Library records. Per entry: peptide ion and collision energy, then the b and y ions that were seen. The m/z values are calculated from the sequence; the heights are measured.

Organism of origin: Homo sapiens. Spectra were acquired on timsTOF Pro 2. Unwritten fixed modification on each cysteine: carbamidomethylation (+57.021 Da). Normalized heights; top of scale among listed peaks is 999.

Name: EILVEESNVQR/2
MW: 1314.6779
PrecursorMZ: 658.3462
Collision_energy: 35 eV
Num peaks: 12
243.134 302 b(2)
356.218 335 b(3)
402.246 402 y(3)
455.286 199 b(4)
516.289 236 y(4)
584.329 136 b(5)
603.321 365 y(5)
732.363 442 y(6)
861.406 999 y(7)
960.474 354 y(8)
1013.515 188 b(9)
1073.559 339 y(9)

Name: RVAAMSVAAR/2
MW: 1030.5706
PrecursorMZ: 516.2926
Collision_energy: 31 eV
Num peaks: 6
529.292 856 b(5)
616.324 632 b(6)
634.334 489 y(6)
776.408 887 y(8)
786.429 999 b(8)
875.477 377 y(9)

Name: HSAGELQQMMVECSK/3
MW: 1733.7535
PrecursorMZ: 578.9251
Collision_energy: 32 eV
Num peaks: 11
482.199 989 b(5)
523.218 726 y(4)
595.283 646 b(6)
622.286 504 y(5)
723.342 999 b(7)
753.327 858 y(6)
794.831 222 b(14)^2
851.401 545 b(8)
884.367 757 y(7)
982.441 515 b(9)
1012.426 737 y(8)